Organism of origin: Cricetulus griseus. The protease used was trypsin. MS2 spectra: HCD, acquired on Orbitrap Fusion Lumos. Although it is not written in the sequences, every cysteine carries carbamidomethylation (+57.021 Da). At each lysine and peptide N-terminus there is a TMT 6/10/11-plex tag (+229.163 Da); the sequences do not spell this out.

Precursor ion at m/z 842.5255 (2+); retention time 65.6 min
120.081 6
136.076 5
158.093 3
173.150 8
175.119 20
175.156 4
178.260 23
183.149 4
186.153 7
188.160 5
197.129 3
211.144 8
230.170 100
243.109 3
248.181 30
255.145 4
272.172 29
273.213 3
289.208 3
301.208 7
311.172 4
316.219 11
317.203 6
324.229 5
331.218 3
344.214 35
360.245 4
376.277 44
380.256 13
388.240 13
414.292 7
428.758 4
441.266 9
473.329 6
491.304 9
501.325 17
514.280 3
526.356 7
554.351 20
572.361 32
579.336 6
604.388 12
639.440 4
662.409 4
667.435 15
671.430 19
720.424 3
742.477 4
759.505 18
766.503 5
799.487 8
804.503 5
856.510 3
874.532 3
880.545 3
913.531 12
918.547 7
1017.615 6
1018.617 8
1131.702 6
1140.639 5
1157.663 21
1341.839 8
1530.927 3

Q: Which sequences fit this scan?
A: NPLIVNSIIDK
Chance of being right: 99%
Also possible: none in contention

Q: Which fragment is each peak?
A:
m/z 230.170: tag ion
m/z 316.219: a1
m/z 324.229: internal PLI
m/z 344.214: b1
m/z 376.277: y1
m/z 441.266: b2
m/z 491.304: y2
m/z 526.356: a3
m/z 554.351: b3
m/z 604.388: y3
m/z 639.440: a4
m/z 662.409: y10-NH3²⁺
m/z 667.435: b4
m/z 766.503: b5
m/z 804.503: y5
m/z 880.545: b6
m/z 918.547: y6
m/z 1017.615: y7

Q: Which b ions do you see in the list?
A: b1, b2, b3, b4, b5 and b6.